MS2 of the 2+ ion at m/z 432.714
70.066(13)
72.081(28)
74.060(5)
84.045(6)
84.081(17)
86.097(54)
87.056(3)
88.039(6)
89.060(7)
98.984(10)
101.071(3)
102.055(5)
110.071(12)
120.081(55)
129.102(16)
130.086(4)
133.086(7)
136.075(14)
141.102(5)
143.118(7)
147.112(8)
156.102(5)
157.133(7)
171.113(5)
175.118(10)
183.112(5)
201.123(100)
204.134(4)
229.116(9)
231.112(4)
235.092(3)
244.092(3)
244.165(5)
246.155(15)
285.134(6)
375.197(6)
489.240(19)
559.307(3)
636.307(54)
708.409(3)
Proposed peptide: DIFNEAR (confidence 0.99)
Chemical formula: C37H57N11O13 | Calculated mass: 863.4137 Da | Backbone bonds with an ion: 5 of 6 | Protein: ATPase family gene 2 protein (AFG2, P32794)
Fragment annotation: y1 (175.118), y2 (246.155), y3 (375.197), y4 (489.240), y5 (636.307), b2 (229.116), a1 (88.039), a2 (201.123), int(NE) (244.092), Imm-E-H2O (84.045), Imm-L/I (86.097), Imm-N (87.056), Imm-E (102.055), Imm-F (120.081)

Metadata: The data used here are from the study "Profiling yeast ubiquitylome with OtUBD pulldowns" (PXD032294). The sample comes from Saccharomyces cerevisiae. Experimental condition: material: whole cell lysate, affinity pulldown eluate; medium: YPD; time: mid-exponential phase. The digest was prepared with trypsin. For these measurements the instrument was Q Exactive.